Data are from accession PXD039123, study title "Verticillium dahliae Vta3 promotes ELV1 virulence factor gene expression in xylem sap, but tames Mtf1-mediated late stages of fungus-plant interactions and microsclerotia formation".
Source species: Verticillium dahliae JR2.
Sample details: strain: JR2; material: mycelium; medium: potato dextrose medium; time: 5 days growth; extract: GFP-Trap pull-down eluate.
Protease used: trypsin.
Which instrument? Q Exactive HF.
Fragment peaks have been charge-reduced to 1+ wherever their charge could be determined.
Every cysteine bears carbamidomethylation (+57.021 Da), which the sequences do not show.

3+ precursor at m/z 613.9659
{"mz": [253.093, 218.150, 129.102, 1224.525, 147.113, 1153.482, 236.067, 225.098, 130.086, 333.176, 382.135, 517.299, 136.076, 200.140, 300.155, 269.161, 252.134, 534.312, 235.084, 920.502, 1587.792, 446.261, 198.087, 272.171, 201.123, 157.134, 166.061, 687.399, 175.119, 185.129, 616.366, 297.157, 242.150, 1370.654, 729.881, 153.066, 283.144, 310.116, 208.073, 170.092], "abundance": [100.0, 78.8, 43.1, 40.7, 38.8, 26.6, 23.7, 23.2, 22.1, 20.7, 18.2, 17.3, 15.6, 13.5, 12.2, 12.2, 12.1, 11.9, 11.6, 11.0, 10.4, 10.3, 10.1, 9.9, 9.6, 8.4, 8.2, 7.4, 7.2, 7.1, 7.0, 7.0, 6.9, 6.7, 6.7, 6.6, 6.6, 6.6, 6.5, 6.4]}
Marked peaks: y(1)-H2O at 129.102, y(1)-NH3 at 130.086, y(1) at 147.113, int. AL-CO at 157.134, int. AL at 185.129, y(2)-H2O at 200.140, y(2)-NH3 at 201.123, y(2) at 218.150, a(2) at 225.098, int. AAV at 242.150, b(2) at 253.093, int. ALD at 300.155, y(3) at 333.176, b(3) at 382.135, y(4) at 446.261, y(5) at 517.299, y(6) at 616.366, y(7) at 687.399, y(15)²⁺ at 729.881, b(11) at 1153.482, b(12) at 1224.525, y(16) at 1587.792
Possible peptides:
1) DHESARADAEAAVALDAK (very high, 99%)
Mods: none
Formula: C75H122N24O30
Precursor mass error: +0.0 ppm
Matched intensity: 75%
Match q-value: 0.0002
Measured neutral mass: 1838.876 Da
Order not shown by the fragments: D1-H2, S4-A11